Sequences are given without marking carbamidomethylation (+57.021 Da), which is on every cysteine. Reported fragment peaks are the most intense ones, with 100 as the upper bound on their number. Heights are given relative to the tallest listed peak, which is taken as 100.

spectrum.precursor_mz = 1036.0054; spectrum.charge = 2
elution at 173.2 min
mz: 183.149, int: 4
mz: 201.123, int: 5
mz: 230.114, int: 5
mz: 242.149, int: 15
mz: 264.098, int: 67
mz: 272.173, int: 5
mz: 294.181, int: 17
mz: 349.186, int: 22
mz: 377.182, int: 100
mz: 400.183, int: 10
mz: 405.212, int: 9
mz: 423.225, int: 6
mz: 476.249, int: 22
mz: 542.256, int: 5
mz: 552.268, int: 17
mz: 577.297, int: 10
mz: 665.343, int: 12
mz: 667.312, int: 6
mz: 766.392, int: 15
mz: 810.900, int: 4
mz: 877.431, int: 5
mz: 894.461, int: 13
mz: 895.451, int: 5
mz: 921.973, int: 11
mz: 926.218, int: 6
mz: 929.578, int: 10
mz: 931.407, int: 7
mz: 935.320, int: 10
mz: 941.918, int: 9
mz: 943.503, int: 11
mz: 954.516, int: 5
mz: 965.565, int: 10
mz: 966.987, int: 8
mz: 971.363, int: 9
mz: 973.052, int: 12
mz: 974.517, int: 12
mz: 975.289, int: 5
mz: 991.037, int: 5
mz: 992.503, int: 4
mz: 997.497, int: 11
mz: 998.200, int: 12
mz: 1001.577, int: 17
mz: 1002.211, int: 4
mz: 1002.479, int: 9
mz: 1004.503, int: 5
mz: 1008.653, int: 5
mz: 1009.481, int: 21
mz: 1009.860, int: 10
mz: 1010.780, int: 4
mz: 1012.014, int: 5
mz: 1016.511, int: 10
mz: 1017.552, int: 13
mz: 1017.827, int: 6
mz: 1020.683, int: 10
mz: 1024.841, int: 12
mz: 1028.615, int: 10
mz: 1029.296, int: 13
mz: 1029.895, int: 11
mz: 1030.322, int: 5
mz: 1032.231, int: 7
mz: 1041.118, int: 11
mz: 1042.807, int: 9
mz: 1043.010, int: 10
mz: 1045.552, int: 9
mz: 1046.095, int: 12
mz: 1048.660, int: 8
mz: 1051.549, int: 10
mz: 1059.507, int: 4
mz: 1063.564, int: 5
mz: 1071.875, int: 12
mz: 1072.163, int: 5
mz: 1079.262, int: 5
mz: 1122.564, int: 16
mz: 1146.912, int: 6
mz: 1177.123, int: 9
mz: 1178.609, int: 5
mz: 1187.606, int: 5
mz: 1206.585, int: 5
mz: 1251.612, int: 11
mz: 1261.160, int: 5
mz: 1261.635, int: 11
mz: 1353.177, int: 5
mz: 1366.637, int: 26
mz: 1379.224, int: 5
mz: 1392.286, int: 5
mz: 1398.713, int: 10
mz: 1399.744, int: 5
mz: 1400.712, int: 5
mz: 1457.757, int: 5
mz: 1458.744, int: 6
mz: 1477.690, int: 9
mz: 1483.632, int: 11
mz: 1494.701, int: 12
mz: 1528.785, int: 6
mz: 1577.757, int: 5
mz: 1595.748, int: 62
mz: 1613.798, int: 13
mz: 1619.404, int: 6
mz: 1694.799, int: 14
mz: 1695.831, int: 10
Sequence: (carb)-GYLVTQDELDQTLEEFK
Est. probability: 99%
Modified residues: carbamylation on the N-terminus | Matched intensity: 46% | Bond coverage: 14 of 16 | Protein match: DNA-directed RNA polymerases I, II, and III subunit RPABC1 (POLR2E, P19388)
Peak assignments: 201.12 (int VT), 230.11 (int TQ), 264.10 (b2), 294.18 (y2), 349.19 (a3), 377.18 (b3), 405.21 (y3-H2O), 423.23 (y3), 476.25 (b4), 552.27 (y4), 577.30 (b5), 665.34 (y5), 766.39 (y6), 877.43 (y7-NH3), 894.46 (y7), 895.45 (y15-H2O++), 931.41 (b8-H2O), 1009.48 (y8), 1122.56 (y9), 1251.61 (y10), 1366.64 (y11), 1477.69 (y12-NH3), 1494.70 (y12), 1577.76 (y13-H2O), 1595.75 (y13), 1694.80 (y14)

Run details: In terms of species, the sample is from Homo sapiens. Experimental condition: material: cell lysate tryptic digest; method: 1D RP UHPLC-MS/MS, 180 min gradient. Enzyme: trypsin. Fragmentation was done with HCD.